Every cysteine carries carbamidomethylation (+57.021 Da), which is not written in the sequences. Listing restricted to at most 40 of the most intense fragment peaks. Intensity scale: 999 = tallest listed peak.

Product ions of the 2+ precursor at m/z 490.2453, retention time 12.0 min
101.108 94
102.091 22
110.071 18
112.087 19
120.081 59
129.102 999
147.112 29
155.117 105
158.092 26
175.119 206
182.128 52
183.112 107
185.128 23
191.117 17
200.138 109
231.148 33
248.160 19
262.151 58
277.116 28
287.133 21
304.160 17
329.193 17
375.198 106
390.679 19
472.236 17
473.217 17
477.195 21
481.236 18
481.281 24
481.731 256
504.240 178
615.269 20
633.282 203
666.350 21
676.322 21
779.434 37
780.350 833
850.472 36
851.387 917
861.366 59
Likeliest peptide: KAFEEAER, probability 0.99
Elemental formula: C42H66N12O15 | Precursor error: -1.0 ppm | Intensity explained: 69% | Bond coverage: 7 of 7 | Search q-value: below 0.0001 | Protein match: Uncharacterized protein (AXG93_1200s1510, A0A176WJS4) | Location: 300-307 | Organism: Marchantia polymorpha | Measured neutral mass: 978.476 Da
Assigned peaks:
101.11,a1
112.09,Imm-R-NH3
120.08,Imm-F
158.09,y1-NH3
175.12,y1
182.13,b2-H2O
183.11,b2-NH3
200.14,b2
277.12,int(FE)
287.13,y2-NH3
304.16,y2
329.19,b3-H2O
375.20,y3
390.68,y6^2
477.20,int(AFEE)
481.24,precursor-H2O^2
481.73,precursor-NH3^2
504.24,y4
615.27,y5-H2O
633.28,y5
676.32,b6
780.35,y6
851.39,y7

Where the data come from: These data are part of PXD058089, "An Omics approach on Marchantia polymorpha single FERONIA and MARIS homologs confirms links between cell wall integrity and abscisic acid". The sample material stems from Marchantia polymorpha. Conditions of this sample: run type: fraction series; material: thallus with rhizoids; pooled conditions: Tak-1, Tak-2, Mpfer-1, Mpmri-1; extract: strong cation exchange fractionation; fraction: SCX fraction 8. Digested with trypsin. The measurements used Q Exactive Plus as the mass spectrometer and HCD for fragmentation.